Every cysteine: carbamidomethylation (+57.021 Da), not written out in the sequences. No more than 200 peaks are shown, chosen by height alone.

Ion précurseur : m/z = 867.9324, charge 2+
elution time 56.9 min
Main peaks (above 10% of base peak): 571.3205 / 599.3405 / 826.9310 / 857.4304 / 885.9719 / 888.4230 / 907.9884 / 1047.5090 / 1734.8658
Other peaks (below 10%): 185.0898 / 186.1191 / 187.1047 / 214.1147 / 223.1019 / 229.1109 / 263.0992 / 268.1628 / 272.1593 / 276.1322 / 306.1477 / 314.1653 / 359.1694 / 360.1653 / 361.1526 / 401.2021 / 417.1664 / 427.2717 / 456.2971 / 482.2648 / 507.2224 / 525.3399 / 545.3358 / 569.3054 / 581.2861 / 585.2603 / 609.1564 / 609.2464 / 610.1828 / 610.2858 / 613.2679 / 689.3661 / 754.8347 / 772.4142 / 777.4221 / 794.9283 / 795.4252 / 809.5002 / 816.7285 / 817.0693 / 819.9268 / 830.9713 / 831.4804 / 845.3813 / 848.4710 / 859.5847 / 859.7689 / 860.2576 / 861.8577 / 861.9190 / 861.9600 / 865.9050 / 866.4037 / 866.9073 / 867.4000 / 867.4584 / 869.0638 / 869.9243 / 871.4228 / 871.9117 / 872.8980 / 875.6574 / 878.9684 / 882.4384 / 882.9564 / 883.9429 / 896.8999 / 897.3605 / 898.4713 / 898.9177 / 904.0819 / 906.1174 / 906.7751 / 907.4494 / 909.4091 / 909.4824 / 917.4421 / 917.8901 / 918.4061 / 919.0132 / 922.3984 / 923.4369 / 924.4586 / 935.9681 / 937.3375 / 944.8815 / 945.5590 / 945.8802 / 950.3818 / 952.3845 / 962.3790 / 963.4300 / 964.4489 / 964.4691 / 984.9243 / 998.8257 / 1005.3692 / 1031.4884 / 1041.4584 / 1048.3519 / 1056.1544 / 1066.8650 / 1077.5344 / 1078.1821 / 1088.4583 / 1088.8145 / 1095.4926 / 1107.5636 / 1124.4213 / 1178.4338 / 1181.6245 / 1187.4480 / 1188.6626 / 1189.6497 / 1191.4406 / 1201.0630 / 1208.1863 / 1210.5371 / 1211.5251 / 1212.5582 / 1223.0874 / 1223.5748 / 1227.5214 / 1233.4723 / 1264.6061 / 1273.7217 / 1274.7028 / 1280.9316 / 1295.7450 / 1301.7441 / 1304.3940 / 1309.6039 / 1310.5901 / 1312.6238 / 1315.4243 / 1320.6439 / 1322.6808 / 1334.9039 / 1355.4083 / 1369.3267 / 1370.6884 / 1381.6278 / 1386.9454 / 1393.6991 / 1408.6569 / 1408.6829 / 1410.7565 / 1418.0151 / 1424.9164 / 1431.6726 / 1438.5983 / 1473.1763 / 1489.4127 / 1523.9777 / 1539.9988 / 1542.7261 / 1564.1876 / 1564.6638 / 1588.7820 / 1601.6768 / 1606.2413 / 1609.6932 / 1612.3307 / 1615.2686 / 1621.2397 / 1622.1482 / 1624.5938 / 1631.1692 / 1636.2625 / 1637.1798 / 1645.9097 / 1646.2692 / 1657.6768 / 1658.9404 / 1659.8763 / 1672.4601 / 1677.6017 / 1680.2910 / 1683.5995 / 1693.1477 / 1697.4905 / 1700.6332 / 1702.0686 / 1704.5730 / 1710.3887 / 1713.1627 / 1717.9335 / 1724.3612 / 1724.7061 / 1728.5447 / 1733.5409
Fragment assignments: {"1095.4926": "y10", "1210.5371": "y11", "1309.6039": "y12", "1408.6569": "y13", "214.1147": "b2", "525.3399": "b5", "1370.6884": "b13", "1588.7820": "b15", "963.4300": "y9-NH3", "1734.8658": "precursor"}
Best match: NVLVVDDITDTGQSMK [90%]
Elemental formula: C72H123N19O28S; Theoretical neutral mass: 1733.8506 Da; Residues whose order the peaks leave open: N1-V2, D7-Q13, S14-M15

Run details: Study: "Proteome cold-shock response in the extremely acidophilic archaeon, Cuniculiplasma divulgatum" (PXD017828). The sample was obtained from Cuniculiplasma divulgatum. Conditions of this sample: strain: S5 (JCM 30642T); material: cells; medium: modified DSMZ medium 88. Cleavage enzyme: trypsin.